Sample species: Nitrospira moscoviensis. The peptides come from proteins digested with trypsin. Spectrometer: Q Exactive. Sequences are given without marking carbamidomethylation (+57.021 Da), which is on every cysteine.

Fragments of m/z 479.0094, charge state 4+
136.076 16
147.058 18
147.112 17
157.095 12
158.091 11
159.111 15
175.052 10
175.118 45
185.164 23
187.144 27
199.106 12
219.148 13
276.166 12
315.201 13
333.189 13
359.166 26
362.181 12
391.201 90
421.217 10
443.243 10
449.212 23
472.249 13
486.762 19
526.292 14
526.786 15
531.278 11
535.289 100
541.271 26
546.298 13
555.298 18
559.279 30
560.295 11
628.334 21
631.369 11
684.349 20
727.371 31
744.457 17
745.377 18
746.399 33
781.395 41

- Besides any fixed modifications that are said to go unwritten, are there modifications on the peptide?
  No.

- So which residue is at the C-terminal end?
  R, that is, arginine.

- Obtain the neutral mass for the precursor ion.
  Neutral mass: 1912.008 Da; formula: (m/z − 1.00728) × 4.

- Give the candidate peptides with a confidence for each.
  1) RSDISVSVPSNTEPLRR 99%

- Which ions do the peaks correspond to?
  * 158.091 = y1-NH3
* 175.118 = y1
* 359.166 = b3
* 443.243 = y7++
* 472.249 = b4
* 486.762 = y8++
* 535.289 = y9++
* 541.271 = b5-H2O
* 559.279 = b5
* 628.334 = y11++
* 727.371 = b7-H2O
* 745.377 = b7

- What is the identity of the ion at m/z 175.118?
  m/z 175.118: y1, the last residue (R), charge 1+.

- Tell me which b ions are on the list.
  b3, b4, b5 and b7.